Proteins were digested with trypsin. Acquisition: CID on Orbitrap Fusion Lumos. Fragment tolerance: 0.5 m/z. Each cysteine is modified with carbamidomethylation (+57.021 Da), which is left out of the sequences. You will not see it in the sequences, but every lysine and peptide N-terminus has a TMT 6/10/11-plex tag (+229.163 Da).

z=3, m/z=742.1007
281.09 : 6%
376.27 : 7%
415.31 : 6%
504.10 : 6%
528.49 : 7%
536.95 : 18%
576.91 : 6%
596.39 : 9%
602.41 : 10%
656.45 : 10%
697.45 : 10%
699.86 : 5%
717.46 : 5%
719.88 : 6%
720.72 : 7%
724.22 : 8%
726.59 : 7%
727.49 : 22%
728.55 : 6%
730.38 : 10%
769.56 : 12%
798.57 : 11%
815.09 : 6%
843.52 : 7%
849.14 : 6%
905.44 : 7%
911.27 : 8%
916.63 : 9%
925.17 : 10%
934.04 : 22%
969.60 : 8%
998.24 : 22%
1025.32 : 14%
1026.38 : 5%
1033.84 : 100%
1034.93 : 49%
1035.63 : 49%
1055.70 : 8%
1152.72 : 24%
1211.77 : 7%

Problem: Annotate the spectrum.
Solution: {"y1": 376.27, "y3": 596.39, "y4": 697.45, "y5": 798.57, "y8": 1055.70, "y9": 1152.72, "y13++": 849.14, "y15++": 934.04, "y16++": 969.60, "b3": 415.31, "b5": 656.45, "b6": 769.56, "b7": 916.63, "b8++": 536.95, "b14++": 815.09, "b15++": 843.52, "b16++ or y15-H2O++": 925.17}

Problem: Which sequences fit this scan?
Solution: GAGLQLFRPSGITTGYK
Confidence: almost certain
Alternative assignments: none

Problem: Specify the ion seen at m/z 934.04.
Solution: m/z 934.04, ion y15++, the last 15 residues (GLQLFRPSGITTGYK), charge 2+.

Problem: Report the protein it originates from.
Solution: Beta-1,4-galactosyltransferase 7 (B4GALT7, Q9UBV7), residues 237 to 253.

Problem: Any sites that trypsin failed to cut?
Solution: There are none.

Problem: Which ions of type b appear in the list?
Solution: b3, b5, b6, b7, b8, b14 and b15.